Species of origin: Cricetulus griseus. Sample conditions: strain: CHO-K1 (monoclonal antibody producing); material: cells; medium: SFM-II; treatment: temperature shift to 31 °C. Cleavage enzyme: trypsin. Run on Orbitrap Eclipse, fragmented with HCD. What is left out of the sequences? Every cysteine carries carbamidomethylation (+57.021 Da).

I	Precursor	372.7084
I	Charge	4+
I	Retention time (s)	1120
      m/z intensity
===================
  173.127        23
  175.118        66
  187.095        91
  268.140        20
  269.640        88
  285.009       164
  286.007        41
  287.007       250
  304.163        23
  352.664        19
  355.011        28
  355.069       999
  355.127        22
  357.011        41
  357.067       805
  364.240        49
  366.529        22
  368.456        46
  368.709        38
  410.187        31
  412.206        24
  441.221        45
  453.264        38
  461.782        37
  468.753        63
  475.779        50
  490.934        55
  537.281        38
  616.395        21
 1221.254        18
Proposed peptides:
#1 QRPAVIREPHER, probable
Modified residues: none
Formula: C63H106N24O18
Mass error: -4.8 ppm
Share of listed intensity explained: 14%
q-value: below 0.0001
Fragment assignments: 269.640 -> y4++ | 175.118 -> y1 | 468.753 -> y7++ | 475.779 -> b8++ | 368.456 -> prec-NH3++++ | 441.221 -> y3 | 368.709 -> prec-NH3++++ isotope | 412.206 -> y6++ | 304.163 -> y2 | 268.140 -> b2-NH3